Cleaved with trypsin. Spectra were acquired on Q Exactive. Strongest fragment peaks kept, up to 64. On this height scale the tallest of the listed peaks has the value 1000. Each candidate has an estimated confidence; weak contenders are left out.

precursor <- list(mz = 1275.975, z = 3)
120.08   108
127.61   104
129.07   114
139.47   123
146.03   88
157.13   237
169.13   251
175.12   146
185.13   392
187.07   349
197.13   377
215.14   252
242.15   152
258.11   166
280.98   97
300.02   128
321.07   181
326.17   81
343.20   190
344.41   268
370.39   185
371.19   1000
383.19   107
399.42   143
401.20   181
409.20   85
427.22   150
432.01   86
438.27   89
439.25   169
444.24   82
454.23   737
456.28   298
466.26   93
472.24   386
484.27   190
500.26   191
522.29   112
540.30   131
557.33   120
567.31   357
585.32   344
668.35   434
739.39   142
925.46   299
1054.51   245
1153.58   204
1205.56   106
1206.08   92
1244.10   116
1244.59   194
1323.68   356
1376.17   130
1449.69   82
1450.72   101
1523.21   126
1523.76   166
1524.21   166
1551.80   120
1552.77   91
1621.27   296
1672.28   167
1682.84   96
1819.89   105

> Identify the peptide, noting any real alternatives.
LAGEITPVFFGTALGNFGVDHMLDGLVEWAPAPMPR - 0.99

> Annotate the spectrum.
120.08 [Imm-F], 129.07 [int. AG], 157.13 [a2], 169.13 [int. PV-28], 175.12 [y1], 185.13 [b2], 187.07 [int. GE], 197.13 [int. PV], 215.14 [int. IT], 242.15 [b3], 258.11 [int. AGE], 343.20 [a4], 371.19 [b4], 401.20 [int. GEIT], 456.28 [a5], 466.26 [b5-18], 484.27 [b5], 500.26 [y4], 557.33 [a6], 567.31 [b6-18], 585.32 [b6], 668.35 [y6], 739.39 [y7], 925.46 [y8], 1054.51 [y9], 1153.58 [y10], 1323.68 [y12], 1376.17 [y26^2], 1449.69 [y27^2], 1551.80 [y14], 1682.84 [y15], 1819.89 [y16]

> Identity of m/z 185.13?
Identity of m/z 185.13: b2 - the first 2 residues (LA), charge 1+.

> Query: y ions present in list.
y1, y4, y6, y7, y8, y9, y10, y12, y14, y15, y16, y26 and y27.

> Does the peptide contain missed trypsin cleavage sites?
No, none.

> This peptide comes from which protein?
Peptide chain release factor 3 (prfC, P0A7I6, Escherichia coli), residues 247 to 282.